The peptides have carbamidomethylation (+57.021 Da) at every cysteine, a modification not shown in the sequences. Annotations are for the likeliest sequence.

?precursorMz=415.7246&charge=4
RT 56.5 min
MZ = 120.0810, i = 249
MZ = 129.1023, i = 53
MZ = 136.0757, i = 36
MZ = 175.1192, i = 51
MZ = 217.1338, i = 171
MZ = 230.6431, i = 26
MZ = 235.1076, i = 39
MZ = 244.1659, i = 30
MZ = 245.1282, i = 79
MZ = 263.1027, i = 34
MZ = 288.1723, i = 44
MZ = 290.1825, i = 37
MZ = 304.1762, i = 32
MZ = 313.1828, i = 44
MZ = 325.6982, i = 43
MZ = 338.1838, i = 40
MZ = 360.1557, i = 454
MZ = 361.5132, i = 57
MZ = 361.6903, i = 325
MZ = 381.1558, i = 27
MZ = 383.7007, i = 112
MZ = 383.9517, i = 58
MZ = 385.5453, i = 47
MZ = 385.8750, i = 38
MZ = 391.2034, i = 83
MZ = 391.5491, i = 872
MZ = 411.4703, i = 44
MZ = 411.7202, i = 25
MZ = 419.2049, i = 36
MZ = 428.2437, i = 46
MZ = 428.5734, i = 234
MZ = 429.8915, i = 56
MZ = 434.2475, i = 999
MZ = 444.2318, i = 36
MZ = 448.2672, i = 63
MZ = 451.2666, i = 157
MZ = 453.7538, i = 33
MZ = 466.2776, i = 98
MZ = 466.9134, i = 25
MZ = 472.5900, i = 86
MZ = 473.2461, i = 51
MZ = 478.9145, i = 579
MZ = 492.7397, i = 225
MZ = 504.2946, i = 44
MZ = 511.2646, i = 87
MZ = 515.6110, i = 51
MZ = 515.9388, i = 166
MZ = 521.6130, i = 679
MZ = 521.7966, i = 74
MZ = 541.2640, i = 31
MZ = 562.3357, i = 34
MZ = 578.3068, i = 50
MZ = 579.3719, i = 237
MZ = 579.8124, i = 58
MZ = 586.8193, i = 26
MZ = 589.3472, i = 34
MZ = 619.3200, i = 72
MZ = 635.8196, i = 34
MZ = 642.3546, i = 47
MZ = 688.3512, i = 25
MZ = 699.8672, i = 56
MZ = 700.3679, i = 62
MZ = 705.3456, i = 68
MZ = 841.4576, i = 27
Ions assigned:
466.28 → y(3)
290.18 → y(4)++
841.46 → y(6)
434.25 → y(9)+++
472.59 → y(10)+++
521.61 → y(11)+++
245.13 → b(2)
360.16 → b(3)
541.26 → b(8)++
129.10 → y(1)-H2O
448.27 → y(3)-H2O
562.34 → y(4)-NH3
642.35 → y(9)-NH3++
699.87 → y(10)-NH3++
217.13 → a(2)
411.47 → precursor-NH3++++
235.11 → int. FD-CO
263.10 → int. FD
304.18 → int. FR
419.20 → int. DFR
120.08 → F immonium
136.08 → Y immonium
411.72 → precursor-NH3++++ 13C
700.37 → y(10)-NH3++ 13C
Candidate sequences:
#1 PFDFRRFDIYRK (confidence 99%)
Calculated monoisotopic mass: 1658.8681 Da
Bonds covered: 6 of 11
Source protein: Endoplasmic reticulum-Golgi intermediate compartment protein 1 (ERGIC1, Q969X5)
Location: 2-13
Neutral mass: 1658.869 Da
Residues the ladder does not order: F4-R6, F7-D8, Y10-K12

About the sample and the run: Species sampled: Homo sapiens. Sample details: strain: U2OS; treatment: hydroxyurea; time: 24 h; extract: His10-SUMO-2 conjugate purification (denaturing). The protease here was trypsin. The fragments were produced by HCD.